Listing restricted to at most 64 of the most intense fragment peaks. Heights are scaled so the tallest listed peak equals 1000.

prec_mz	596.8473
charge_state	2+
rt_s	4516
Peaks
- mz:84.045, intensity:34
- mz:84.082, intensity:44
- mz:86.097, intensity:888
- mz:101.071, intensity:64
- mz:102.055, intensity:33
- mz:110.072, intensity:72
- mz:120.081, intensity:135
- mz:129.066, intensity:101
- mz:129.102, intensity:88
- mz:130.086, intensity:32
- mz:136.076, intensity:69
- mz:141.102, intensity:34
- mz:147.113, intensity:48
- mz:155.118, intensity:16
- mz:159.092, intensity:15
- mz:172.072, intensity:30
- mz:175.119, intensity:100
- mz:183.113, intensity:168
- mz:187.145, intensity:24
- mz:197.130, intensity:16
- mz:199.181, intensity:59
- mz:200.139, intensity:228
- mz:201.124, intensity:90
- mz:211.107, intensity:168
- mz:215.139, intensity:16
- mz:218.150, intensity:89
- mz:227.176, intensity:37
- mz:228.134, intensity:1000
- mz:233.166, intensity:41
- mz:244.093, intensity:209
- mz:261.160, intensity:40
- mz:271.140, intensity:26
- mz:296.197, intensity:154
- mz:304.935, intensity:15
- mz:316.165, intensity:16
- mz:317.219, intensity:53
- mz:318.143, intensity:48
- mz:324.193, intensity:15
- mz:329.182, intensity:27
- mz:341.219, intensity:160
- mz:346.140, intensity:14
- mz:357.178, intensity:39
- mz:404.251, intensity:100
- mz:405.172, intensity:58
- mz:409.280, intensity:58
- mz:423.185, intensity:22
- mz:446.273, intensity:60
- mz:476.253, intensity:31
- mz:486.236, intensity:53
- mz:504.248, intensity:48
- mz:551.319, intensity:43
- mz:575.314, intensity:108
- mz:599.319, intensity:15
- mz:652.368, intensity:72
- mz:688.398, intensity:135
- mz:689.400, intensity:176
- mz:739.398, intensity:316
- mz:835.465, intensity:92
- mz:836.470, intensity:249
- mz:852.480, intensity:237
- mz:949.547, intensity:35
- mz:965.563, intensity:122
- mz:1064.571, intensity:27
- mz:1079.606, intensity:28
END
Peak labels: imm K-NH3 = 84.082, imm L/I = 86.097, imm F = 120.081, y1-H2O+ = 129.102, y1-NH3+ = 130.086, y1+ = 147.113, internal IL-CO = 199.181, a2+ = 200.139, y2-NH3+ = 201.124, b2-NH3+ = 211.107, y2+ = 218.150, internal IL = 227.176, b2+ = 228.134, y3+ = 317.219, b3-NH3+ = 324.193, b3+ = 341.219, y4+ = 404.251, internal STFS = 423.185, y5+ = 551.319, y6+ = 652.368, y7+ = 739.398, y8+ = 852.480, y9+ = 965.563, y10+ = 1079.606
Peptide: LNILSTFSVAK [very likely, 90%]
Modifications: none | Chemical formula: C55H93N13O16 | Precursor error: -5.3 ppm | Share of listed intensity explained: 61% | Bond coverage: 10 of 10 | Neutral mass: 1191.680 Da

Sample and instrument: The material is from Dreissena polymorpha. The peptides result from digestion with trypsin. Which instrument? Q Exactive.